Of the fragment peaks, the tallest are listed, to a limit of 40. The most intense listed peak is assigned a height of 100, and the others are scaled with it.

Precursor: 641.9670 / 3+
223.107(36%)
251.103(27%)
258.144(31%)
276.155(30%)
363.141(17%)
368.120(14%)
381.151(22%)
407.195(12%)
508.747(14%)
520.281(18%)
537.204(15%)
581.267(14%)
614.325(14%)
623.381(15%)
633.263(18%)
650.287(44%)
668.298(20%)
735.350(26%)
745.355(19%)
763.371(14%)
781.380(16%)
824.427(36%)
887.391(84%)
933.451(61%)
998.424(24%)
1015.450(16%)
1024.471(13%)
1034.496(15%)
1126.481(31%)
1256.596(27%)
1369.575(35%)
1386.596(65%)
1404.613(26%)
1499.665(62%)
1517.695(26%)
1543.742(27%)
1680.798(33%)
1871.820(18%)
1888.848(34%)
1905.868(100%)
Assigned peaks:
m/z 258.144: y2-H2O
m/z 276.155: y2
m/z 363.141: b3-H2O
m/z 368.120: internal HDD
m/z 381.151: b3
m/z 407.195: y3
m/z 520.281: y4
m/z 537.204: b5-H2O
m/z 650.287: b6-H2O
m/z 668.298: b6
m/z 763.371: b7-H2O
m/z 781.380: b7
m/z 887.391: y7
m/z 998.424: y8-NH3
m/z 1015.450: y8
m/z 1126.481: y9-NH3
m/z 1256.596: y10
m/z 1386.596: b12-H2O
m/z 1404.613: b12
m/z 1517.695: b13
m/z 1543.742: y13
m/z 1680.798: y14
Peptide call: ENHSSIIQQHDDIMEK
Reliability: confident, 99%
Other contenders: none found
PTMs: none; Molecular formula: C79H126N24O30S; Calculated mass: 1922.8792 Da; Bond coverage: 9 of 15; From protein: Protein MLP1 (MLP1, Q02455); Residues whose order the peaks leave open: E1-N2, S4-I6, H10-D12, E15-K16

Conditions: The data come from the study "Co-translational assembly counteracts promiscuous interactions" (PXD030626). Organism(s): Saccharomyces cerevisiae. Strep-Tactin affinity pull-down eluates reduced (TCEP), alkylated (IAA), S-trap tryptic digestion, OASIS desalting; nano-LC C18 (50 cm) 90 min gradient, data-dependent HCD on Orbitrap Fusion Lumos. Conditions of this sample: material: affinity pull-down eluate. The proteins were cleaved with trypsin. Mass spectrometer: Orbitrap Fusion Lumos. The software merged each recognised isotope cluster into one peak at charge 1.